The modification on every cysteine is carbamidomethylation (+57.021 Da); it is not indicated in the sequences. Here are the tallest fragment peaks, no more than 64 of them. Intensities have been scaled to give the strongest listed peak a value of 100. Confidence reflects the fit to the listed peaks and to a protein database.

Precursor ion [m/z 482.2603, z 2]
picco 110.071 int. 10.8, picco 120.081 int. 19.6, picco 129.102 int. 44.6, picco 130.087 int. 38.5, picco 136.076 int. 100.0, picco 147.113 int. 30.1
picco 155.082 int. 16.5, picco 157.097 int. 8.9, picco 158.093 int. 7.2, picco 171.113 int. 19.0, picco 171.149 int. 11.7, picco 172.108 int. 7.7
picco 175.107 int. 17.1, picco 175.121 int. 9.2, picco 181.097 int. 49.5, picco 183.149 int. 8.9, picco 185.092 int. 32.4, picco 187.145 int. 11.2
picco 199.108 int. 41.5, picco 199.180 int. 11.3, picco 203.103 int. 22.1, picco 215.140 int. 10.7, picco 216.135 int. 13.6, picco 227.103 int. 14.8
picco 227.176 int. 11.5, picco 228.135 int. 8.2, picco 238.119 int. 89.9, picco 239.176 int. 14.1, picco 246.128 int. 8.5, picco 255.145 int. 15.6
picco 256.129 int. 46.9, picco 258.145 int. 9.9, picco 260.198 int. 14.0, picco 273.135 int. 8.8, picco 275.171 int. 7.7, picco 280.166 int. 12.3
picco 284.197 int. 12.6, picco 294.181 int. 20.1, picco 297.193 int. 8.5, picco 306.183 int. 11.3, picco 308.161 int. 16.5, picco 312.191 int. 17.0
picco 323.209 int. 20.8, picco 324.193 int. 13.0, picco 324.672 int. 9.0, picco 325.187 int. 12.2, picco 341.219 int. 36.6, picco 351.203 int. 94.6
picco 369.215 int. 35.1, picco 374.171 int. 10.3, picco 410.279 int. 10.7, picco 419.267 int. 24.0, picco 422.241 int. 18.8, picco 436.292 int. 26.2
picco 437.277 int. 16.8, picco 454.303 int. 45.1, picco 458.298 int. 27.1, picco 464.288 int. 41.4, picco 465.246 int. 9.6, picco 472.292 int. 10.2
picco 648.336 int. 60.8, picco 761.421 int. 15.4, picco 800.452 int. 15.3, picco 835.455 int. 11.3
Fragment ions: 648.336 -> y5, 129.102 -> y1-H2O, 130.087 -> y1-NH3, 185.092 -> b2-H2O, 147.113 -> y1, 203.103 -> b2, 120.081 -> immonium F, 422.241 -> y3, 175.107 -> a2, 761.421 -> y6, 258.145 -> y2-NH3, 324.672 -> y5++, 275.171 -> y2
ID: TTLPEFQK
Est. probability: 0.99
PTMs: none; Elemental formula: C44H70N10O14; Precursor mass error: -1.3 ppm; Backbone bonds with an ion: 5 of 7; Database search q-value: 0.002; Neutral mass: 962.506 Da; Order not shown by the fragments: P4-E5

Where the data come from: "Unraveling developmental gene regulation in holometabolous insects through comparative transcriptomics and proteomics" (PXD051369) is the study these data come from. The sample was sourced from Bombyx mori. Sample details: material: whole animal; time: egg, freshly laid (white); stage: egg. Proteolysis: trypsin. The instrument was Orbitrap Exploris 480, and the fragmentation method was HCD.